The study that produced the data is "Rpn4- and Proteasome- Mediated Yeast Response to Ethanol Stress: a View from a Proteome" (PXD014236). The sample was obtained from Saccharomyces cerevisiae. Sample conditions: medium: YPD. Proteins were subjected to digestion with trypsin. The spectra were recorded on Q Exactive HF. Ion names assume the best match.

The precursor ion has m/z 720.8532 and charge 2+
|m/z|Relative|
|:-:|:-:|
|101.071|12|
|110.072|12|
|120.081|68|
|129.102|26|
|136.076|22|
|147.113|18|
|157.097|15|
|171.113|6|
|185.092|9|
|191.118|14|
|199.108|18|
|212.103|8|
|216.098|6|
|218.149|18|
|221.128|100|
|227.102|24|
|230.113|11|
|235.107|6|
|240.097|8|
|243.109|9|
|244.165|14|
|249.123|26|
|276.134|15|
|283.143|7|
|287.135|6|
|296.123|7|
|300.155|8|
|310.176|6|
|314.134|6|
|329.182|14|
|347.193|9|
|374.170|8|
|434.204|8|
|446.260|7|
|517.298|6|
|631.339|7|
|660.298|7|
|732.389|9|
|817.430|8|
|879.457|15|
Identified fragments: 120.081 (Imm-F), 129.102 (y1-H2O+), 147.113 (y1+), 157.097 (internal SP-CO), 171.113 (internal AV), 185.092 (internal SP), 199.108 (internal PE-CO), 216.098 (internal TN), 218.149 (y2+), 221.128 (a2+), 227.102 (internal PE), 235.107 (internal FS), 249.123 (b2+), 287.135 (internal TNA), 296.123 (internal SPE-H2O), 300.155 (internal AVE), 314.134 (internal SPE), 329.182 (y3-H2O+), 347.193 (y3+), 374.170 (internal PEF), 434.204 (internal FTNA), 446.260 (y4+), 517.298 (y5+), 631.339 (y6+), 660.298 (internal PEFTNA), 732.389 (y7+), 879.457 (y8+)
Best candidate: TFSPEFTNAVEAK
Reliability: 0.99
Modified residues: none; Elemental formula: C65H97N15O22; Calculated monoisotopic mass: 1439.6933 Da; Mass error: -1.0 ppm; Bonds covered: 9 of 12; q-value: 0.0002; From protein: Prohibitin-2 (PHB2, P50085); Position in protein: 205-217; Taxon: Saccharomyces cerevisiae; Neutral mass: 1439.692 Da; Residues the ladder does not order: T1-F2, S3-E5